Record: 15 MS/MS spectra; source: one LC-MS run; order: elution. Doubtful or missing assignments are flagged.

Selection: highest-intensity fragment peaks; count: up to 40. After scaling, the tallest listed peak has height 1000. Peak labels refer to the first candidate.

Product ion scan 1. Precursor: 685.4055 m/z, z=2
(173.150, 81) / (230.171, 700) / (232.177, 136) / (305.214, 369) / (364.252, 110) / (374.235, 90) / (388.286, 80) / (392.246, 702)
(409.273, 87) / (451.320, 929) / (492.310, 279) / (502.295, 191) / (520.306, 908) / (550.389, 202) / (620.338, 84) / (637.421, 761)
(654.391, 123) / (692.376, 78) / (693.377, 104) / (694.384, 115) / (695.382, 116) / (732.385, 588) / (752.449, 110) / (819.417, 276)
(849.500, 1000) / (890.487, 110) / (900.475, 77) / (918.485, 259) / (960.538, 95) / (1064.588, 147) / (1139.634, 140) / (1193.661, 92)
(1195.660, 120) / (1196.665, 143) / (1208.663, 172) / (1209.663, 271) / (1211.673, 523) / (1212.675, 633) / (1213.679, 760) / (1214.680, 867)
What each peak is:
| m/z | ion |
|---|---|
| 451.320 | y1 |
| 550.389 | y2 |
| 637.421 | y3 |
| 752.449 | y4 |
| 849.500 | y5 |
| 392.246 | b1 |
| 520.306 | b2 |
| 732.385 | b4 |
| 819.417 | b5 |
| 918.485 | b6 |
| 960.538 | y6-NH3 |
| 502.295 | b2-H2O |
| 900.475 | b6-H2O |
| 364.252 | a1 |
| 492.310 | a2 |
| 890.487 | a6 |
| 305.214 | tag ion |
Best candidate: [TMTpro]-SQPDSVK[TMTpro] picked at isotope +1 - firm, 99%

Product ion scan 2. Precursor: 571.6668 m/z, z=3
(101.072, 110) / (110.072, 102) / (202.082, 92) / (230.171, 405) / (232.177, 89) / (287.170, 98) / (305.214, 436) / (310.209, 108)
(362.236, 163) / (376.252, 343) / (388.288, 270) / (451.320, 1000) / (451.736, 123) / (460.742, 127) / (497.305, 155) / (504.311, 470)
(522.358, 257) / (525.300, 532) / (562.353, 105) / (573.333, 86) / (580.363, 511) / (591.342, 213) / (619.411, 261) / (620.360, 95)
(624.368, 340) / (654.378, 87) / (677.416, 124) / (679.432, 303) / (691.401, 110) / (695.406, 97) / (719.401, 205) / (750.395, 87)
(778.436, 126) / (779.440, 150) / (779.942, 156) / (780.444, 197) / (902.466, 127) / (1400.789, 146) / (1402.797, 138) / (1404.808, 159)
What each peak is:
| m/z | ion |
|---|---|
| 451.320 | y1 |
| 580.363 | y2 |
| 679.432 | y3 |
| 376.252 | b1 |
| 504.311 | b2 |
| 591.342 | b3 |
| 719.401 | b4 |
| 562.353 | y2-H2O |
| 573.333 | b3-H2O |
| 902.466 | b6-H2O |
| 202.082 | internal NS |
| 101.072 | Q immonium |
| 305.214 | tag ion |
Best candidate: [TMTpro]-AQSQNSLVEK[TMTpro] picked at isotope +1 - firm, 99%

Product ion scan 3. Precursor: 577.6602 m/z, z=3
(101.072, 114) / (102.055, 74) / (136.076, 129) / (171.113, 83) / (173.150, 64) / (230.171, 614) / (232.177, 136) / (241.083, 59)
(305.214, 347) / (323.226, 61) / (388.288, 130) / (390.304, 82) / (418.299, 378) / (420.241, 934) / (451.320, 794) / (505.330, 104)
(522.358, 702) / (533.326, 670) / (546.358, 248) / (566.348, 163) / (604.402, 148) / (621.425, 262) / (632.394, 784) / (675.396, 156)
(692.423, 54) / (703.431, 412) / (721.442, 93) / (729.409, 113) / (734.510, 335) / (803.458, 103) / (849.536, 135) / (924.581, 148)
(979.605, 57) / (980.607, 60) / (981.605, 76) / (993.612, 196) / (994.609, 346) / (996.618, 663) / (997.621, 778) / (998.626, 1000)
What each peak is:
| m/z | ion |
|---|---|
| 451.320 | y1 |
| 566.348 | y2 |
| 729.409 | y3 |
| 418.299 | b1 |
| 546.358 | b2 |
| 675.396 | b3 |
| 803.458 | b4 |
| 390.304 | a1 |
| 101.072 | Q immonium |
| 102.055 | E immonium |
| 136.076 | Y immonium |
| 305.214 | tag ion |
Best candidate: [TMTpro]-LQEQPTYDK[TMTpro] picked at isotope +1 - firm, 99%

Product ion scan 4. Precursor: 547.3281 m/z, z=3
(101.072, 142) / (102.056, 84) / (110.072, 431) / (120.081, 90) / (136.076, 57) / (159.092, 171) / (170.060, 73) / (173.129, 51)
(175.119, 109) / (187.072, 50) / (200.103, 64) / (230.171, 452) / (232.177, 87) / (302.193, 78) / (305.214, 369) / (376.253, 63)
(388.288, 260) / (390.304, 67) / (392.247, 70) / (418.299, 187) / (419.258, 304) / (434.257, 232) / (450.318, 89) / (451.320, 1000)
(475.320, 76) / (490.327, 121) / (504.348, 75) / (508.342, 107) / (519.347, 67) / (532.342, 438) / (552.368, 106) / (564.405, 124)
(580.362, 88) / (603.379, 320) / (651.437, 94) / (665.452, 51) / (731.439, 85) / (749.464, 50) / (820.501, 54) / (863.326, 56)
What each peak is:
| m/z | ion |
|---|---|
| 451.320 | y1 |
| 564.405 | y2 |
| 651.437 | y3 |
| 419.258 | b1 |
| 532.342 | b2 |
| 603.379 | b3 |
| 731.439 | b4 |
| 504.348 | a2 |
| 101.072 | Q immonium |
| 305.214 | tag ion |
Best candidate: [TMTpro]-NIAQADASIK[TMTpro] picked at isotope +1 - firm, 99%

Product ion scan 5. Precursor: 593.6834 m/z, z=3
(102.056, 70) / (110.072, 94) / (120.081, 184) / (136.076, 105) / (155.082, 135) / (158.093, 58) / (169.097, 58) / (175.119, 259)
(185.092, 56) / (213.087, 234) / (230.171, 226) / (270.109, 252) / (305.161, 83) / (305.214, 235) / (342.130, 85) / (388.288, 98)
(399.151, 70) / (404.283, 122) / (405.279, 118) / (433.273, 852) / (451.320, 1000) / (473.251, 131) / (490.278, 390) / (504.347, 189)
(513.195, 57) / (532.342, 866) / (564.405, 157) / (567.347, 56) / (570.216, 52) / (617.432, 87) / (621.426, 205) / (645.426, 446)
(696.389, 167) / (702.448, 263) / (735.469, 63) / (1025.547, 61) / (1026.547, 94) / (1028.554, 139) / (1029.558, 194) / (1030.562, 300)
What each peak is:
| m/z | ion |
|---|---|
| 451.320 | y1 |
| 564.405 | y2 |
| 621.426 | y3 |
| 735.469 | y4 |
| 490.278 | y6++ |
| 433.273 | b1 |
| 532.342 | b2 |
| 645.426 | b3 |
| 702.448 | b4 |
| 1026.547 | b7-NH3 |
| 405.279 | a1 |
| 504.347 | a2 |
| 617.432 | a3 |
| 155.082 | internal GP |
| 185.092 | internal PD-CO |
| 213.087 | internal PD |
| 270.109 | internal GPD |
| 342.130 | internal PDE |
| 399.151 | internal GPDE |
| 513.195 | internal PDENG |
| 102.056 | E immonium |
| 305.214 | tag ion |
Best candidate: [TMTpro]-QVIGPDENGLK[TMTpro] picked at isotope +1 - firm, 99%

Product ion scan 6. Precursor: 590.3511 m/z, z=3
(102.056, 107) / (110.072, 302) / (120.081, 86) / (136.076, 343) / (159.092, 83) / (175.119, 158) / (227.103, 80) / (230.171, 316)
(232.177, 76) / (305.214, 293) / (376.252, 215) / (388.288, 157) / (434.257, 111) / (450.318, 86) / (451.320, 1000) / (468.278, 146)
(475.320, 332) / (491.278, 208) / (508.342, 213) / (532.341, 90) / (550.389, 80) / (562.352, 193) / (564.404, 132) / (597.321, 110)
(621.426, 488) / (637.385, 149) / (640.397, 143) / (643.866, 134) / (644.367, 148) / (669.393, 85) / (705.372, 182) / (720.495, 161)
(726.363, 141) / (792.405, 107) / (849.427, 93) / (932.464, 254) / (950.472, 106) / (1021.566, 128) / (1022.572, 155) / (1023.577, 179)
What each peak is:
| m/z | ion |
|---|---|
| 451.320 | y1 |
| 564.404 | y2 |
| 621.426 | y3 |
| 720.495 | y4 |
| 376.252 | b1 |
| 475.320 | b2 |
| 705.372 | b4 |
| 792.405 | b5 |
| 849.427 | b6 |
| 950.472 | b7 |
| 932.464 | b7-H2O |
| 562.352 | a3 |
| 305.214 | tag ion |
Best candidate: [TMTpro]-AVDN[Deamidated]SGTVVGIK[TMTpro] - firm, 98%

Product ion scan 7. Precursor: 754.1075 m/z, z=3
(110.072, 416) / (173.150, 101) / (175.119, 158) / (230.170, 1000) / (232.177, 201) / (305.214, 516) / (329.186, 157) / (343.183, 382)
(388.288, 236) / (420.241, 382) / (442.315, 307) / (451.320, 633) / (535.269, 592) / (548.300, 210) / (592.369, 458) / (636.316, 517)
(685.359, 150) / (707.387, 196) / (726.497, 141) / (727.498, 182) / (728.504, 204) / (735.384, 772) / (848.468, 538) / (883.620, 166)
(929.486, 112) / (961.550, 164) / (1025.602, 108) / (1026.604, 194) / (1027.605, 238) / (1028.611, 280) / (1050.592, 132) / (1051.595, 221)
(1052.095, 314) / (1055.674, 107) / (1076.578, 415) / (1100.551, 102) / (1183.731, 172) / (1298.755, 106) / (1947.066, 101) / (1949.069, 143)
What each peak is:
| m/z | ion |
|---|---|
| 451.320 | y1 |
| 883.620 | y2 |
| 442.315 | y2++ |
| 1055.674 | y4 |
| 1183.731 | y6 |
| 592.369 | y6++ |
| 1298.755 | y7 |
| 420.241 | b1 |
| 535.269 | b2 |
| 636.316 | b3 |
| 735.384 | b4 |
| 848.468 | b5 |
| 961.550 | b6 |
| 1076.578 | b7 |
| 707.387 | a4 |
| 305.214 | tag ion |
Best candidate: [TMTpro]-DDTVILDGAGDK[TMTpro]K[TMTpro] picked at isotope +1 - firm, 99%

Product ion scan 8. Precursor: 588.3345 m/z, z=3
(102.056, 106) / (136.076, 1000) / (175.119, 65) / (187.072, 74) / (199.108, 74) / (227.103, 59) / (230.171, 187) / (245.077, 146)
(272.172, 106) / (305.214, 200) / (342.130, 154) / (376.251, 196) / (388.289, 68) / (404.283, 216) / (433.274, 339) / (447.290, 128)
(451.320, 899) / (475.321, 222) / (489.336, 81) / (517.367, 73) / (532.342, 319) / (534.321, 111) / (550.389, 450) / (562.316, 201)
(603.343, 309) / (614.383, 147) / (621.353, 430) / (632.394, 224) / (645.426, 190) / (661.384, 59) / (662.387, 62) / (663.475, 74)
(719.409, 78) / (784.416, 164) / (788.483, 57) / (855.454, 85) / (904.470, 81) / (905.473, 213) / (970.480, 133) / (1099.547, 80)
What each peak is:
| m/z | ion |
|---|---|
| 451.320 | y1 |
| 550.389 | y2 |
| 663.475 | y3 |
| 376.251 | b1 |
| 447.290 | b2 |
| 534.321 | b3 |
| 621.353 | b4 |
| 784.416 | b5 |
| 855.454 | b6 |
| 970.480 | b7 |
| 562.316 | y7-H2O++ |
| 603.343 | b4-H2O |
| 187.072 | internal AD |
| 245.077 | internal DE |
| 102.056 | E immonium |
| 136.076 | Y immonium |
| 305.214 | tag ion |
Best candidate: [TMTpro]-AASSYADELVK[TMTpro] picked at isotope +1 - firm, 99%

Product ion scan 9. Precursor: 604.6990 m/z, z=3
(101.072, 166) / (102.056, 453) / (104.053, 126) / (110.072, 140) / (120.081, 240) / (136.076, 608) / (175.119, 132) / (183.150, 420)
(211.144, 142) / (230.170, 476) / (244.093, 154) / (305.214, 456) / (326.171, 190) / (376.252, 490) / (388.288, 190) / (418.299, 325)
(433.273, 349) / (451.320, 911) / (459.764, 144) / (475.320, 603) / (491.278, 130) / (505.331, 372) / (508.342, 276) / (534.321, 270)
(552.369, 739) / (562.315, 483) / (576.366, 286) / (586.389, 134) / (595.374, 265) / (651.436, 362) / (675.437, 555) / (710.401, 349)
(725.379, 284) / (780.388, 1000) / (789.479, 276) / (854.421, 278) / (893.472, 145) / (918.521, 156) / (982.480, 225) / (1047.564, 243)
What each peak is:
| m/z | ion |
|---|---|
| 451.320 | y1 |
| 552.369 | y2 |
| 651.436 | y3 |
| 418.299 | b1 |
| 505.331 | b2 |
| 675.437 | b4 |
| 789.479 | b5 |
| 918.521 | b6 |
| 1047.564 | b7 |
| 586.389 | b3-H2O |
| 102.056 | E immonium |
| 305.214 | tag ion |
Best candidate: [TMTpro]-LSVANEEIVTK[TMTpro] picked at isotope +1 - firm, 99%

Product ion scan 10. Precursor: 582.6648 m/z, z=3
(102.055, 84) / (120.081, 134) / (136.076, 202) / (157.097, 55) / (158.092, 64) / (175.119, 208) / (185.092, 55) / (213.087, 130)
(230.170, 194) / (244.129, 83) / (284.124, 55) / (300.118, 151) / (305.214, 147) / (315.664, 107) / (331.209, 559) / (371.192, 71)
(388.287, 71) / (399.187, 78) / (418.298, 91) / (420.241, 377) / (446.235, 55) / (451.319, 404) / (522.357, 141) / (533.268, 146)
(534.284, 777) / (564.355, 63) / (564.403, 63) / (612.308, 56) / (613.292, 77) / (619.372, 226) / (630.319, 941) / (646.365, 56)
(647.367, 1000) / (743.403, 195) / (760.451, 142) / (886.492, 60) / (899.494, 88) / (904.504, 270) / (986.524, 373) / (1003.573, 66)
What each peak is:
| m/z | ion |
|---|---|
| 175.119 | y1 |
| 331.209 | y3 |
| 446.235 | y4 |
| 533.268 | y5 |
| 630.319 | y6 |
| 315.664 | y6++ |
| 743.403 | y7 |
| 899.494 | y9 |
| 986.524 | y10 |
| 420.241 | b1 |
| 534.284 | b2 |
| 647.367 | b3 |
| 760.451 | b4 |
| 904.504 | b6 |
| 1003.573 | b7 |
| 158.092 | y1-NH3 |
| 612.308 | y6-H2O |
| 613.292 | y6-NH3 |
| 886.492 | b6-H2O |
| 619.372 | a3 |
| 157.097 | internal GV |
| 185.092 | internal PS |
| 244.129 | internal SGV |
| 300.118 | internal PSD |
| 399.187 | internal PSDV |
| 305.214 | tag ion |
Best candidate: [TMTpro]-N[Deamidated]NLISGVIPSDVGR - good, 95%

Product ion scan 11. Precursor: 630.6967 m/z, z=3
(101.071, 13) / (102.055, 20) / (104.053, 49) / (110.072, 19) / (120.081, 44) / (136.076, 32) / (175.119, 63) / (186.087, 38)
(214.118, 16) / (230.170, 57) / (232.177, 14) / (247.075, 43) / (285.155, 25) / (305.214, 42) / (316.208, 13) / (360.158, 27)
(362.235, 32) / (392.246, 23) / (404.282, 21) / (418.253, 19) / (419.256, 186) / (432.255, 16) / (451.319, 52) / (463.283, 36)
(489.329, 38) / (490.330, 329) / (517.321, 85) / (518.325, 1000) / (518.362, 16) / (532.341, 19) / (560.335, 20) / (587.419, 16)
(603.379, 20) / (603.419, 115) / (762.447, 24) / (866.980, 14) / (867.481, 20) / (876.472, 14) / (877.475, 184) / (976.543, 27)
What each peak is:
| m/z | ion |
|---|---|
| 175.119 | y1 |
| 404.282 | b1 |
| 532.341 | b2 |
| 101.071 | Q immonium |
| 102.055 | E immonium |
| 305.214 | tag ion |
Best candidate: [TMTpro]-VQQTAEILEEIRR picked at isotope +1 - speculative, 35%

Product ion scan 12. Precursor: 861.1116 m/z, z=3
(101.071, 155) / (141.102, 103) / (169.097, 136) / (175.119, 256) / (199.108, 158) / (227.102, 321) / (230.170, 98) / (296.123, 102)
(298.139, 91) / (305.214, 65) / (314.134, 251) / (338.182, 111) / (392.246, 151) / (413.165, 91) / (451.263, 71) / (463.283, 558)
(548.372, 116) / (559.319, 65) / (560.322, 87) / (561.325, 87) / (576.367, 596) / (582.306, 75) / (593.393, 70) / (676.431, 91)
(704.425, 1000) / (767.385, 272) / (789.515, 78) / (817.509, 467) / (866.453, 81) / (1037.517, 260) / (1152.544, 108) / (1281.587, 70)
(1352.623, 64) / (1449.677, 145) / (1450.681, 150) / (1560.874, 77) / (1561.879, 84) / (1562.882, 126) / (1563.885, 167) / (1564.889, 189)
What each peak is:
| m/z | ion |
|---|---|
| 175.119 | y1 |
| 338.182 | y2 |
| 451.263 | y3 |
| 582.306 | y4 |
| 767.385 | y6 |
| 866.453 | y7 |
| 1037.517 | y9 |
| 1152.544 | y10 |
| 1281.587 | y11 |
| 1352.623 | y12 |
| 1449.677 | y13 |
| 392.246 | b1 |
| 463.283 | b2 |
| 576.367 | b3 |
| 704.425 | b4 |
| 817.509 | b5 |
| 548.372 | a3 |
| 676.431 | a4 |
| 789.515 | a5 |
| 141.102 | internal PA-CO |
| 169.097 | internal PA |
| 199.108 | internal PE-CO |
| 227.102 | internal PE |
| 296.123 | internal PES-H2O |
| 298.139 | internal PAE |
| 314.134 | internal PES |
| 413.165 | internal PAED |
| 101.071 | Q immonium |
| 305.214 | tag ion |
| 1450.681 | y13 M+1 |
Best candidate: [TMTpro]-SAIQLPESPAEDGNVGQMLYR picked at isotope +2 - firm, 99%

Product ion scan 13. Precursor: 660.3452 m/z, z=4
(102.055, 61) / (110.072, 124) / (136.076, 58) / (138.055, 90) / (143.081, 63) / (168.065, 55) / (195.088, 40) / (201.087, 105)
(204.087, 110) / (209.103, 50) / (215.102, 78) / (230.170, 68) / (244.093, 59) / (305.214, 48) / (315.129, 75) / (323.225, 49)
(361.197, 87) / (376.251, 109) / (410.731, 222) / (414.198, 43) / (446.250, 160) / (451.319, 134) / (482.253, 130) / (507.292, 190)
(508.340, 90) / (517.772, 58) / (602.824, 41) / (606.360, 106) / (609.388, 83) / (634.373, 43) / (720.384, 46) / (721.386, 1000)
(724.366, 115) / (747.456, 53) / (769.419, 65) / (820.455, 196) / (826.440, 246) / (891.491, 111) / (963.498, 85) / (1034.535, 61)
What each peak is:
| m/z | ion |
|---|---|
| 451.319 | y1 |
| 508.340 | y2 |
| 609.388 | y3 |
| 769.419 | y4 |
| 826.440 | y5 |
| 963.498 | y6 |
| 482.253 | y6++ |
| 1034.535 | y7 |
| 517.772 | y7++ |
| 602.824 | y9++ |
| 724.366 | y12++ |
| 376.251 | b1 |
| 507.292 | b2 |
| 606.360 | b3 |
| 721.386 | b4 |
| 820.455 | b5 |
| 891.491 | b6 |
| 143.081 | internal AA |
| 195.088 | internal HG |
| 201.087 | internal AE |
| 209.103 | internal AH |
| 215.102 | internal VD |
| 244.093 | internal GAD |
| 315.129 | internal GADA |
| 102.055 | E immonium |
| 110.072 | H immonium |
| 305.214 | tag ion |
Best candidate: [TMTpro]-AMVDVAAEVGADAVAHGC[Carbamidomethyl]TGK[TMTpro] picked at isotope +1 - firm, 99%

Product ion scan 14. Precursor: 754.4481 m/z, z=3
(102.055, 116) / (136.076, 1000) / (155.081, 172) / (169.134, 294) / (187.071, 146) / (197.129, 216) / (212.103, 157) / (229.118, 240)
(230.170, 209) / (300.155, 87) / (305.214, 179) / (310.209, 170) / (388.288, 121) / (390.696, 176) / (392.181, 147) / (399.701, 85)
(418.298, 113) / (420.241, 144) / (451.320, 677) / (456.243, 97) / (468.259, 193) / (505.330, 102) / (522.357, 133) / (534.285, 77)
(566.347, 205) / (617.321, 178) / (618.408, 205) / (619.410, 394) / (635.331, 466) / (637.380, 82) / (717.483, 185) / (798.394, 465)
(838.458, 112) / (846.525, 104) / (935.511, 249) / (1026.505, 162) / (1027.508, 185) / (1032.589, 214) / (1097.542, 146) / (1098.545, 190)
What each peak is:
| m/z | ion |
|---|---|
| 451.320 | y1 |
| 522.357 | y2 |
| 619.410 | y3 |
| 310.209 | y3++ |
| 418.298 | b1 |
| 505.330 | b2 |
| 618.408 | b3 |
| 717.483 | b4 |
| 846.525 | b5 |
| 1032.589 | b7 |
| 300.155 | internal LGE |
| 102.055 | E immonium |
| 305.214 | tag ion |
Best candidate: [TMTpro]-LSLVEGEPVLGENPAK[TMTpro] picked at isotope +1 - tentative, 60% or [TMTpro]-LSLVEGEPVLGEN[Deamidated]PAK[TMTpro] - speculative, 30%

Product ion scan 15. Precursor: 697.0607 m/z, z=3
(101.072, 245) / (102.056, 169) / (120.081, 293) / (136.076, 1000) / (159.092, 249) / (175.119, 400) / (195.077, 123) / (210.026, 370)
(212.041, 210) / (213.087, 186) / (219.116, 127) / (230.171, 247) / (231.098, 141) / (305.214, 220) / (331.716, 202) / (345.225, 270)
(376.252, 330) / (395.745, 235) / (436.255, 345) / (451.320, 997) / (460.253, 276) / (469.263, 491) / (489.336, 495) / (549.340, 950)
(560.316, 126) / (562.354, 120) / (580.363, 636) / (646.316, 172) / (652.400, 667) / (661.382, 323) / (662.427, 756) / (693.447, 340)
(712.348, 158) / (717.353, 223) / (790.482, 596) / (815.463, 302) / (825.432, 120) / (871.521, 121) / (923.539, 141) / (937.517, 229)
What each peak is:
| m/z | ion |
|---|---|
| 451.320 | y1 |
| 580.363 | y2 |
| 693.447 | y3 |
| 923.539 | y5 |
| 436.255 | b1 |
| 549.340 | b2 |
| 662.427 | b3 |
| 790.482 | b4 |
| 937.517 | b5 |
| 562.354 | y2-H2O |
| 101.072 | Q immonium |
| 102.056 | E immonium |
| 305.214 | tag ion |
Best candidate: [TMTpro]-MLIQM[Oxidation]VETELEK[TMTpro] picked at isotope +1 - firm, 99%

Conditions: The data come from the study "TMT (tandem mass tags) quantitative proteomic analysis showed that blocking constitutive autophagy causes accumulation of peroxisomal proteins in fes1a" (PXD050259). The sample material stems from Arabidopsis thaliana. Experimental condition: material: seedlings; medium: MS solid medium. The proteins underwent trypsin digestion. Measured on Q Exactive HF (HCD).